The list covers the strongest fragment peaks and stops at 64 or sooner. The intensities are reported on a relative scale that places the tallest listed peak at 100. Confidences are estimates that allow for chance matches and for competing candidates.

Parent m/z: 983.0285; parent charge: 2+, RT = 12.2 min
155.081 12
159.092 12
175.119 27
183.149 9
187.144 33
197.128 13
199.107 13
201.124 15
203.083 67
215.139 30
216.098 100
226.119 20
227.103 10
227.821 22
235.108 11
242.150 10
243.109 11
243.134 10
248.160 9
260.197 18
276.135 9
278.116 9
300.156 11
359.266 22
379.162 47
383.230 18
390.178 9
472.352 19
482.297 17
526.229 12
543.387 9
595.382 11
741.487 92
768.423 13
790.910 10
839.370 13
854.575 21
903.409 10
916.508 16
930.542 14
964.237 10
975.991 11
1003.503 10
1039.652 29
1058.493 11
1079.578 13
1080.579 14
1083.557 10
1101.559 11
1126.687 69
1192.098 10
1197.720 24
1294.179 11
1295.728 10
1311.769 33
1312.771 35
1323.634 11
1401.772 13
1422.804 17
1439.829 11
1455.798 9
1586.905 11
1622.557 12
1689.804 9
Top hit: TNYFQNASGQLPTALVLK (prob. 99%)
Chemical formula: C89H141N23O27; Calculated monoisotopic mass: 1964.0367 Da; Explained intensity: 56%; Bond coverage: 13 of 17
Fragment annotation: 260.197 y2 | 359.266 y3 | 472.352 y4 | 543.387 y5 | 741.487 y7 | 854.575 y8 | 1039.652 y10 | 1126.687 y11 | 1197.720 y12 | 1311.769 y13 | 1439.829 y14 | 1586.905 y15 | 216.098 b2 | 379.162 b3 | 526.229 b4 | 839.370 b7 | 1422.804 y14-NH3 | 199.107 internal PT | 242.150 internal QL | 243.109 internal QN | 276.135 internal FQ | 278.116 internal NY | 383.230 internal LPTA | 390.178 internal FQN | 482.297 internal PTALV | 595.382 internal PTALVL | 1312.771 y13 isotope

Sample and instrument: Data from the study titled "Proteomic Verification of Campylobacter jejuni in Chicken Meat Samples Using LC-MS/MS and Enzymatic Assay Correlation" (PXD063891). Conditions of this sample: material: bacterial colonies isolated from retail chicken meat; medium: selective agar, microaerobic, 37 °C; extract: whole-cell lysate, in-gel trypsin digest. enzyme=trypsin. The mass spectrometer was Orbitrap Exploris 240.